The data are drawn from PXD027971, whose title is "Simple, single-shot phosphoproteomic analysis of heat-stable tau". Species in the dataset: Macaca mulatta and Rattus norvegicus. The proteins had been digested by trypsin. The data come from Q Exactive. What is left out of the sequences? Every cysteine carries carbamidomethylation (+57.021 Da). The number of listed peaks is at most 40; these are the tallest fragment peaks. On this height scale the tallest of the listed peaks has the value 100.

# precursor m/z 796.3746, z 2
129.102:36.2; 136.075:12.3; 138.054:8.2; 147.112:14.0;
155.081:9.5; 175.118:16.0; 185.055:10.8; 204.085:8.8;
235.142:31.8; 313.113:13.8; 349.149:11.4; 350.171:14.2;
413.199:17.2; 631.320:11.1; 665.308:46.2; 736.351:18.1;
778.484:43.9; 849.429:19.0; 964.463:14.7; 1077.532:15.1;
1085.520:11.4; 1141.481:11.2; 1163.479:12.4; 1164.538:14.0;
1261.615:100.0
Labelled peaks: y1 = 147.112 | y7 = 665.308 | y8 = 736.351 | y9 = 849.429 | y10 = 964.463 | y11 = 1077.532 | y13 = 1261.615 | y13++ = 631.320 | b11 = 1085.520 | y1-H2O = 129.102 | b2-H2O = 185.055 | b3-H2O = 313.113 | internal PSLD = 413.199
Top candidate: DSQPSLDLASATSGDK - very strong, 99%
PTMs: none
Bonds covered: 8 of 15
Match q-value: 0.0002
Protein match: WD repeat-containing protein 44 (WDR44, H9ZAC9)
Position in protein: 298-313
Observed mass: 1590.735 Da
Stretches of unproven order: D1-Q3, P4-S5, S10-A11, T12-D15